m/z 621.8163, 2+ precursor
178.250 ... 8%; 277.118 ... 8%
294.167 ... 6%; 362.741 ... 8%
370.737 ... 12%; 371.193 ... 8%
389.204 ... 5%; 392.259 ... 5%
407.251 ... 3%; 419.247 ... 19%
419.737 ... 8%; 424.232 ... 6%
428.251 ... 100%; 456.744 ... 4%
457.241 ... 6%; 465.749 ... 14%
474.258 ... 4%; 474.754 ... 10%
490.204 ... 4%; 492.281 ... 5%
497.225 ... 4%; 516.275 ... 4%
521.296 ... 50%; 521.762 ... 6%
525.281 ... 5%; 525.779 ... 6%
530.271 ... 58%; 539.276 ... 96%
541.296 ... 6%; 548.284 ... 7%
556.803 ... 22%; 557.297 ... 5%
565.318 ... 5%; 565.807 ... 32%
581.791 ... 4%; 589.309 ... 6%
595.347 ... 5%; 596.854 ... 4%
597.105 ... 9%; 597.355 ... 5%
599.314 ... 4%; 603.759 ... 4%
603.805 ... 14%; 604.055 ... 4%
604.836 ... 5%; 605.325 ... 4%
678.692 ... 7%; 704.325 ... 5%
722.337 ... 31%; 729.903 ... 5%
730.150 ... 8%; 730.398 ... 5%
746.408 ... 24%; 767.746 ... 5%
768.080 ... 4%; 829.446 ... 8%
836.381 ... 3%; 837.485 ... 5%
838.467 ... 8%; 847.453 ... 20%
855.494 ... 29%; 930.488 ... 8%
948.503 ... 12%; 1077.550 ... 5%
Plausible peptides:
* HRINPQTTEF, 99%
Mods: none
Chemical formula: C54H83N17O17
Precursor mass error: +2.2 ppm
Backbone bonds with an ion: 7 of 9
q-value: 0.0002
Measured neutral mass: 1241.618 Da
Order not fixed by the main ion series: H1-R2, P5-Q6
Fragment matches:
- 277.12: y2-H2O
- 294.17: b2
- 407.25: b3
- 424.23: b7++
- 465.75: b8-H2O++
- 474.75: b8++
- 497.23: y4
- 521.30: b4
- 530.27: b9-H2O++
- 539.28: b9++
- 704.33: y6-H2O
- 722.34: y6
- 746.41: b6
- 829.45: b7-H2O
- 836.38: y7
- 847.45: b7
- 930.49: b8-H2O
- 948.50: b8
- 1077.55: b9

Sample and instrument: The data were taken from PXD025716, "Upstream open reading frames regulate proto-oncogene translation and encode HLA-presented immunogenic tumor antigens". The specimen is from Homo sapiens. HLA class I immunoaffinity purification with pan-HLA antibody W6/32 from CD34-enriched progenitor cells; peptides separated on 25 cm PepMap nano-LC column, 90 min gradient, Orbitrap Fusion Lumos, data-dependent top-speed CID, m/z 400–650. Sample details: material: CD34-enriched hematopoietic progenitor cells from mobilized blood; clinical group: benign (no hematological malignancy); extract: HLA class I peptides (W6/32 immunoaffinity); method: nano-LC-MS/MS, Orbitrap Fusion Lumos, CID, positive. No protease was used to prepare these peptides. Fragmentation mode: CID.